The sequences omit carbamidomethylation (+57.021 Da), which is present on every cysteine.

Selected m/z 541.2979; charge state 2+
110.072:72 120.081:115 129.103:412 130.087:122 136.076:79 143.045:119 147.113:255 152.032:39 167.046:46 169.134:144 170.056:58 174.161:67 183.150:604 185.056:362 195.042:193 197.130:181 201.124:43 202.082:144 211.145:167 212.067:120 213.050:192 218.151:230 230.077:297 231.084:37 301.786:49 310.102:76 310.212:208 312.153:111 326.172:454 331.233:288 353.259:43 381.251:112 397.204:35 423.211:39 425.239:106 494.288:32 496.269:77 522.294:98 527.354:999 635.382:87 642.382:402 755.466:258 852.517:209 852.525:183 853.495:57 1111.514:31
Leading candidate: DNPLDPVLAK (confident)
Calculated monoisotopic mass: 1080.5815 Da; Error: -0.3 ppm; Share of listed intensity explained: 77%; Cleavages seen: 7 of 9; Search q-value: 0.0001; Species: Rattus norvegicus; Measured neutral mass: 1080.581 Da; Residues the ladder does not order: D1-N2, P6-V7
Fragment matches:
110.072 72 ?
120.081 115 ?
129.103 412 y1-H2O
130.087 122 y1-NH3
136.076 79 ?
143.045 119 ?
147.113 255 y1
152.032 39 ?
167.046 46 ?
169.134 144 int PV-CO
170.056 58 ?
174.161 67 ?
183.150 604 int PL-CO
185.056 362 ?
195.042 193 ?
197.130 181 int PV
201.124 43 y2-NH3
202.082 144 a2
211.145 167 int PL
212.067 120 b2-H2O
213.050 192 b2-NH3
218.151 230 y2
230.077 297 b2
231.084 37 ?
301.786 49 ?
310.102 76 b3-NH3
310.212 208 int PVL
312.153 111 int DPV
326.172 454 int PLD
331.233 288 y3
353.259 43 ?
381.251 112 int PVLA
397.204 35 ?
423.211 39 ?
425.239 106 int LDPV
494.288 32 ?
496.269 77 ?
522.294 98 int PLDPV
527.354 999 y5
635.382 87 ?
642.382 402 y6
755.466 258 y7
852.517 209 y8
852.525 183 ?
853.495 57 ?
1111.514 31 ?

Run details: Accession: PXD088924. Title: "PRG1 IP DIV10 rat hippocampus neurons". The origin of the sample is Rattus norvegicus. Recorded for this sample: material: primary hippocampal neurons, immunoprecipitate; time: 10 days in vitro. The digestion used trypsin. For these measurements the instrument was Q Exactive HF-X. The software merged each recognised isotope cluster into one peak at charge 1.